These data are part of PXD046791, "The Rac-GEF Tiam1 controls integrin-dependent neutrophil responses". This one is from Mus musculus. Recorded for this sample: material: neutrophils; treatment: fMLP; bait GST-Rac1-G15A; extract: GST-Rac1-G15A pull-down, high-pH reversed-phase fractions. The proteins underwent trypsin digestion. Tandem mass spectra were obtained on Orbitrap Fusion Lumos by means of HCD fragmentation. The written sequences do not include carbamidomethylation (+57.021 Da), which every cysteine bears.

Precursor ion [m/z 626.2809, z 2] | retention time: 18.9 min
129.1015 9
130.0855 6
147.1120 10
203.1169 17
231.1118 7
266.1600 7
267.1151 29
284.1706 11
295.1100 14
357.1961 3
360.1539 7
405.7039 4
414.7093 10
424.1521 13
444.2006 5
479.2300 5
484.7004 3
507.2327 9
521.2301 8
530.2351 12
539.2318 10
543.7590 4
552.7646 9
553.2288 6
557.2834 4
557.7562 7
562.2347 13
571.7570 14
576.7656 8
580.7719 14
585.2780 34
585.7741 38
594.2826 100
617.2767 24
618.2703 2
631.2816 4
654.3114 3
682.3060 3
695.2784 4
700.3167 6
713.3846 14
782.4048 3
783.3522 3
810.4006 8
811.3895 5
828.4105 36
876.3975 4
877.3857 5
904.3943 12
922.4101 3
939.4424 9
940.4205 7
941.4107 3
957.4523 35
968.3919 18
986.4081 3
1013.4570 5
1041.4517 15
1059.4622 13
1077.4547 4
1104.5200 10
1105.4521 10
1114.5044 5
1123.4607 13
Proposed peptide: M(ox)FEDRLCHK (0.99)
Formula: C52H82N16O16S2
Monoisotopic mass: 1250.5536 Da
Mass error: -5.1 ppm
Matched intensity: 65%
Protein match: Glutathione S-transferase class-mu 26 kDa isozyme (P08515)
Stretches of unproven order: none
Peak labels:
129.1015 → y(1)-18
130.0855 → y(1)-17
147.1120 → y(1)
231.1118 → b(2)-64
266.1600 → y(2)-18
267.1151 → a(2)
284.1706 → y(2)
295.1100 → b(2)
357.1961 → y(5)^2+
360.1539 → b(3)-64
405.7039 → y(6)-18^2+
414.7093 → y(6)^2+
424.1521 → b(3)
444.2006 → y(3)
479.2300 → y(7)^2+
484.7004 → b(7)^2+
543.7590 → y(8)-18^2+
552.7646 → y(8)^2+
553.2288 → b(8)^2+
557.2834 → y(4)
594.2826 → precursor-64^2+
617.2767 → precursor-18^2+
631.2816 → b(5)-64
695.2784 → b(5)
713.3846 → y(5)
810.4006 → y(6)-18
811.3895 → y(6)-17
828.4105 → y(6)
904.3943 → b(7)-64
939.4424 → y(7)-18
940.4205 → y(7)-17
957.4523 → y(7)
968.3919 → b(7)
1041.4517 → b(8)-64
1077.4547 → a(8)
1104.5200 → y(8)
1105.4521 → b(8)